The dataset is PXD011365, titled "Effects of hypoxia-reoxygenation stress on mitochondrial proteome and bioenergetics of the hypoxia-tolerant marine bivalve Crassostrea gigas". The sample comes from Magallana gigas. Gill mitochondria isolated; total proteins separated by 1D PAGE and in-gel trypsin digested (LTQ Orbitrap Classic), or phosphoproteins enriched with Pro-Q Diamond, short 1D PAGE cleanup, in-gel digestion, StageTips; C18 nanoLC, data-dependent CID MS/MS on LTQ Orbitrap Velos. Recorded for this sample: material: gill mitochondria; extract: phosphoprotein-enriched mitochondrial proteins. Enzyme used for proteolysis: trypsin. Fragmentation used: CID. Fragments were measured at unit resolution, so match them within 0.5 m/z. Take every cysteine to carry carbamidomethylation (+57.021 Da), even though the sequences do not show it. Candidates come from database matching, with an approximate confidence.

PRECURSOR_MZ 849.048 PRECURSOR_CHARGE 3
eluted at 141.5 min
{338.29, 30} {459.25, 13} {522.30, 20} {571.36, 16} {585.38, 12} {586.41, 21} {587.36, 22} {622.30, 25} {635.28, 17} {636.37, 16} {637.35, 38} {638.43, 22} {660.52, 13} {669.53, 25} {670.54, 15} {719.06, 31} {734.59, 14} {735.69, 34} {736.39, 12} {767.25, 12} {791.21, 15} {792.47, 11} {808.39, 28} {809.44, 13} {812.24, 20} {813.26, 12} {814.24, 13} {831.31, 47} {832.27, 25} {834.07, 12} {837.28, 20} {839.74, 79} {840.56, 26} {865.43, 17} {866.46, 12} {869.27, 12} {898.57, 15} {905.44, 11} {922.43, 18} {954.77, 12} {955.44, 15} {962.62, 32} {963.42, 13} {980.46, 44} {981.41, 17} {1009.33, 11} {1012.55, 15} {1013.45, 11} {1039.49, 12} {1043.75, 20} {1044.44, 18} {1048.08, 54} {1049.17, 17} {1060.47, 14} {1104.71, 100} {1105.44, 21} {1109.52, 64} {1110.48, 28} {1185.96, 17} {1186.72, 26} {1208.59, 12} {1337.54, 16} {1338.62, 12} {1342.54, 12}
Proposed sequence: LCNAYWNSQEAVEDDLDALYR (very strong)
Modifications: only the fixed ones | Intensity explained: 50% | Bond coverage: 14 of 20 | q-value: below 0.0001 | Precursor neutral mass: 2544.122 Da | Order not shown by the fragments: L1-A4, S8-A11
Peak labels:
y2 +YR 338.29
y4 +AL 522.30
y5 +D 637.35
y7 +DL 865.43
y8 +D 980.46
y9 +E 1109.52
y10 +V 1208.59
y16 2+ 962.62
y17 2+ +Y 1044.44
b4 459.25
b5 +Y 622.30
b6 +W 808.39
b7 +N 922.43
b11 1337.54
b11 2+ 669.53
b12 2+ +V 719.06
b15 2+ +EDD 898.57
b17 2+ +LD 1012.55
b18 2+ +A 1048.08
b19 2+ +L 1104.71
b20 2+ +Y 1185.96
b11-H2O 2+ 660.52
b6 M+1 809.44
y8 M+1 981.41
y9 M+1 1110.48
b11 M+1 1338.62